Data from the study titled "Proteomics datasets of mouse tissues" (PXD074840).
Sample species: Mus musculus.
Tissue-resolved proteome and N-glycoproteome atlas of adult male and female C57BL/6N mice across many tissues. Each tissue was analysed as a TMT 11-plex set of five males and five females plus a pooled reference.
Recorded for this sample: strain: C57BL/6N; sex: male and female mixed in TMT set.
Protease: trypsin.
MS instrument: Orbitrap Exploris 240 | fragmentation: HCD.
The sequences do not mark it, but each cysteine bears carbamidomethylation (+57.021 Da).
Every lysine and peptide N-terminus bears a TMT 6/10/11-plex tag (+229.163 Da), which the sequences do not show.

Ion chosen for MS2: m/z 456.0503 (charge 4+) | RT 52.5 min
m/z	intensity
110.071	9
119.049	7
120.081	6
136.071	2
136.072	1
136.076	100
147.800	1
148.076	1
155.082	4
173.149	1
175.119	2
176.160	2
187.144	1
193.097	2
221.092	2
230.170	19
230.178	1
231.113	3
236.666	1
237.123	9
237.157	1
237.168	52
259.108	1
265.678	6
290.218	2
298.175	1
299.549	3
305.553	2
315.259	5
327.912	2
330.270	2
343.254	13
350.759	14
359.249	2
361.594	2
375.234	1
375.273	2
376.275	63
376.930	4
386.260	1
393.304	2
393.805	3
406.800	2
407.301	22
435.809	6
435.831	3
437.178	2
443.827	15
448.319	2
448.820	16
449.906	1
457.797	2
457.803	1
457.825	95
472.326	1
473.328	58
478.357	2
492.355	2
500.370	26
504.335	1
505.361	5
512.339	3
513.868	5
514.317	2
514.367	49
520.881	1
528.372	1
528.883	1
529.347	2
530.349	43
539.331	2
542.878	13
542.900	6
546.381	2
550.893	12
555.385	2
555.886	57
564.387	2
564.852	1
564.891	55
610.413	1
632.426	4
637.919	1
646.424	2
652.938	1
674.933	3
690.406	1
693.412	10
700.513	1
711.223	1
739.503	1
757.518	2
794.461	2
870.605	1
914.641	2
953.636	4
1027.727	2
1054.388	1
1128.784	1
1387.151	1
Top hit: IKLTITYGPK
Confidence: 0.99
Mods: only the fixed ones | Share of listed intensity explained: 76% | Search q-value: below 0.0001 | Species: Mus musculus | Precursor neutral mass: 1820.172 Da
Fragment ions:
  376.275 y1
  473.328 y2
  237.168 y2(2+)
  530.349 y3
  265.678 y3(2+)
  693.412 y4
  794.461 y5
  343.254 b1
  700.513 b2
  350.759 b2(2+)
  407.301 b3(2+)
  914.641 b4
  457.825 b4(2+)
  1027.727 b5
  514.367 b5(2+)
  1128.784 b6
  564.891 b6(2+)
  646.424 b7(2+)
  674.933 b8(2+)
  359.249 y1-NH3
  512.339 y3-H2O
  448.820 b4-H2O(2+)
  505.361 b5-H2O(2+)
  555.886 b6-H2O(2+)
  315.259 a1
  155.082 int. GP
  193.097 int. YG-CO
  221.092 int. YG
  136.076 immonium Y
  230.170 cleaved tag